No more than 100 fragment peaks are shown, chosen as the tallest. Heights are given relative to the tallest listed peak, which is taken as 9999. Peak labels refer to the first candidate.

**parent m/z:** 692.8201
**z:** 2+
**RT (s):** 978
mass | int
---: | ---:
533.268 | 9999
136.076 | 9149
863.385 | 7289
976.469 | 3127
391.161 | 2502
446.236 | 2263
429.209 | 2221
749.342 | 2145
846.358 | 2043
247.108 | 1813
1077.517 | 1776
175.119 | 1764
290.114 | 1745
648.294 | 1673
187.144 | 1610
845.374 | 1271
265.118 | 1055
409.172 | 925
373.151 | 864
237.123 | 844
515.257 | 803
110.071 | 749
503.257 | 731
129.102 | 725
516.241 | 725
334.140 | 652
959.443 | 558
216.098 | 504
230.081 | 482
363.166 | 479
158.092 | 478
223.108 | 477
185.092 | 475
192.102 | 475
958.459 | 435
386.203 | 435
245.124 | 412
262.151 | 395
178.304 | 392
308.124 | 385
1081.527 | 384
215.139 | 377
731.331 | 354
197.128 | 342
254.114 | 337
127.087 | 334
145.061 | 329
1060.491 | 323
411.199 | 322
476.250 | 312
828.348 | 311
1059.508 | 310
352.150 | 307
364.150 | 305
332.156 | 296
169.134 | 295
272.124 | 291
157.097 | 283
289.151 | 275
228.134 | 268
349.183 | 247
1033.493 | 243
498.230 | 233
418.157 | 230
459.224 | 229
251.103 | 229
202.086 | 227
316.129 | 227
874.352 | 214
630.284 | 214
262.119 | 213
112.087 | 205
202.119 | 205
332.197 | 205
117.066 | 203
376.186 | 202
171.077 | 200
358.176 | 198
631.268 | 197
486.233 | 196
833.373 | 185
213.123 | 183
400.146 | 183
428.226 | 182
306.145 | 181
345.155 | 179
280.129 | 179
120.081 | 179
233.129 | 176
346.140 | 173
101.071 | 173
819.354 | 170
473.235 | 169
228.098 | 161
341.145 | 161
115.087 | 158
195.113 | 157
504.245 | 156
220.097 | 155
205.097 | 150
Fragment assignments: y1+ +R at 175.119, y2+ +S at 262.151, y3+ +S at 349.183, y4+ +P at 446.236, y5+ +S at 533.268, y6+ +D at 648.294, y7+ +T at 749.342, y8+ +N at 863.385, y9+ +I at 976.469, y10+ +T at 1077.517, b2+ +GS at 145.061, b3+ +Y at 308.124, b4+ +T at 409.172, y1-NH3+ at 158.092, y2-NH3+ at 245.124, y3-NH3+ at 332.156, y4-H2O+ at 428.226, y4-NH3+ at 429.209, y5-H2O+ at 515.257, y5-NH3+ at 516.241, y6-H2O+ at 630.284, y6-NH3+ at 631.268, y7-H2O+ at 731.331, y8-H2O+ at 845.374, y8-NH3+ at 846.358, y9-H2O+ at 958.459, y9-NH3+ at 959.443, y10-H2O+ at 1059.508, y10-NH3+ at 1060.491, b3-H2O+ at 290.114, b4-H2O+ at 391.161, b5-H2O+ at 504.245, a2+ at 117.066, a3+ at 280.129, internal SP-CO at 157.097, internal SP at 185.092, internal TI-CO at 187.144, internal TI-H2O at 197.128, internal TI at 215.139, internal NT at 216.098, internal SY-CO at 223.108, internal IN at 228.134, internal YT-CO at 237.123, internal YT-H2O at 247.108, internal SY at 251.103, internal SPS-H2O at 254.114, internal YT at 265.118, internal SPS at 272.124, internal SYT-H2O at 334.140, internal SYT at 352.150, internal NTDS at 418.157, Imm-R-NH3 at 112.087, Imm-Y at 136.076
Best match: GSYTINTDSPSSR (prob. 99%)
Calculated monoisotopic mass: 1383.6266 Da; Mass error: -0.7 ppm; Intensity explained: 83%; Bond coverage: 11 of 12; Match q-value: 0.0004; Protein match: Papilin (O3P69_006372, A0AAW0U5C0)

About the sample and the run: The biological source of the sample is Scylla paramamosain. Gill proteins extracted with 8 M urea and sonication, cleaned up, separated by SDS-PAGE in five fractions, in-gel trypsin digestion, fractions pooled; C18 nanoLC with 194 min gradient on Orbitrap Fusion Lumos, DDA HCD; MaxQuant LFQ. Protease: trypsin. Recorded with HCD fragmentation (instrument: Orbitrap Fusion Lumos).